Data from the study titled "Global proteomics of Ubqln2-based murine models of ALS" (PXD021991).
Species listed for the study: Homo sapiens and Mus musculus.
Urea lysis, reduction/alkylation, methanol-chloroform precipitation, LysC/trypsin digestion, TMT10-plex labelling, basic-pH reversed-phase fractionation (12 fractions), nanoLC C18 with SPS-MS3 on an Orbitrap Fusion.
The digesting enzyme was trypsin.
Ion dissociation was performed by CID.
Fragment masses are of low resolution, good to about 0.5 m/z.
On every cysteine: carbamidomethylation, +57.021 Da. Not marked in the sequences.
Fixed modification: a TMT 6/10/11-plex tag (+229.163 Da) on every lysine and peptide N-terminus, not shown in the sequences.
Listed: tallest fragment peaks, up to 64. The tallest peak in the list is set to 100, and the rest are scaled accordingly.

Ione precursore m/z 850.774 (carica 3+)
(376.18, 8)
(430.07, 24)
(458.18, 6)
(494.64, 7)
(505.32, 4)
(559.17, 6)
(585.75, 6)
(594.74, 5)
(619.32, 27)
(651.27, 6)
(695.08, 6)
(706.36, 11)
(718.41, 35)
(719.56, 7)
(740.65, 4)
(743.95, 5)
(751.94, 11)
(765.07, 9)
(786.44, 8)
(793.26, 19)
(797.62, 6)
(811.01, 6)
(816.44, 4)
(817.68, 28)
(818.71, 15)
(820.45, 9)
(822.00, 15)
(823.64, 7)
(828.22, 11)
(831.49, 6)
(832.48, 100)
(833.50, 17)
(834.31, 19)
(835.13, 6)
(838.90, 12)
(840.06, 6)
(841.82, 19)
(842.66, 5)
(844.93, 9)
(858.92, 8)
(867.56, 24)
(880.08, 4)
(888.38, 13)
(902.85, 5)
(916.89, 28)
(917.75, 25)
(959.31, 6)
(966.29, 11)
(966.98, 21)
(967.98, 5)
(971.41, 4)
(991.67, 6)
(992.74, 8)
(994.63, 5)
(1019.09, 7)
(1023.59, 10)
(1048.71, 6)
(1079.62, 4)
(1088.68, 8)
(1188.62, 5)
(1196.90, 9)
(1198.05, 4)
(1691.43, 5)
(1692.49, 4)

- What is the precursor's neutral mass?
  Neutral mass = 3 × (m/z − 1.00728) = 2549.300 Da.

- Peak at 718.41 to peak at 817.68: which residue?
  Between the peaks lies a gap of 99.27, matching valine (V), for which the residue mass is 99.07.

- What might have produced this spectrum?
  RCPTDELSLSNCAVVNEK
Match confidence: very high, 99%

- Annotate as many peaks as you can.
  376.18 -> y1, 430.07 -> b5^2, 494.64 -> b6^2, 505.32 -> y2, 594.74 -> b8^2, 619.32 -> y3, 651.27 -> b9^2, 695.08 -> b10^2, 718.41 -> y4, 719.56 -> y4 13C, 751.94 -> b11^2, 817.68 -> y5, 818.71 -> y5 13C, 844.93 -> prec-H2O^3, 867.56 -> b13^2, 888.38 -> y6, 916.89 -> b14^2, 966.29 -> b15^2, 971.41 -> b6-NH3, 1023.59 -> b16^2, 1048.71 -> y7, 1188.62 -> b8